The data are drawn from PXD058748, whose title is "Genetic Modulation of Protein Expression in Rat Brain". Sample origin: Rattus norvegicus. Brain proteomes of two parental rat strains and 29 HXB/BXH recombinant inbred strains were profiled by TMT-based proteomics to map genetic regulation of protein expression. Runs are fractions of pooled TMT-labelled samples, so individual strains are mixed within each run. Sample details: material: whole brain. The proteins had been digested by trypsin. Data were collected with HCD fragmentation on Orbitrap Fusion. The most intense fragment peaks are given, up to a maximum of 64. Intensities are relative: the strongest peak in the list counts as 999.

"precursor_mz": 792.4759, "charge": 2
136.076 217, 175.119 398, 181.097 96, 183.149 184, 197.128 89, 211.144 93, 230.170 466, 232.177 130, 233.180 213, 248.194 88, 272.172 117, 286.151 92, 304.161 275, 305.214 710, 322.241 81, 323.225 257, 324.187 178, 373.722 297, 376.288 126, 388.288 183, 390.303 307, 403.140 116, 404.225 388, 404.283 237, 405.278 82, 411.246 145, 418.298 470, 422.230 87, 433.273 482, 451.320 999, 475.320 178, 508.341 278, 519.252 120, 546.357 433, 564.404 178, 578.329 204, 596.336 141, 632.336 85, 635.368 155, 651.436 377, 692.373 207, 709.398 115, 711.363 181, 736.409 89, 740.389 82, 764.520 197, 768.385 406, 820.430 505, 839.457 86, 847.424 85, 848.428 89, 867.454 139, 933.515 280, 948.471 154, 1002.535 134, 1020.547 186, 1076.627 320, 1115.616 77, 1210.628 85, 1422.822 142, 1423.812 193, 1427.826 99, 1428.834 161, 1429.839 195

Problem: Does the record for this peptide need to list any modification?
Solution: Yes, it has a TMTpro tag on the N-terminus, carbamidomethylation on C2 and a TMTpro tag on K8.

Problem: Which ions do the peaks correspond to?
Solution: 451.320: y1; 564.404: y2; 651.436: y3; 764.520: y4; 418.298: b1; 578.329: b2; 692.373: b3; 820.430: b4; 933.515: b5; 1020.547: b6; 1002.535: b6-H2O; 1115.616: b7-H2O; 390.303: a1; 403.140: int. C[Carbamidomethyl]NQ; 305.214: cleaved tag

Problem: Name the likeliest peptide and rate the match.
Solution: [TMTpro]-LC[Carbamidomethyl]NQLSIK[TMTpro] (0.99)

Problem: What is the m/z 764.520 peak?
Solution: Assignment for m/z 764.520: y4, i.e. the last 4 residues (LSIK), charge 1+.

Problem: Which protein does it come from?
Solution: Mitochondrial ribosomal protein L48 (Mrpl48, A0ABK0LPD6), residues 265 to 272.

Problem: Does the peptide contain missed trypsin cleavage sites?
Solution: None present.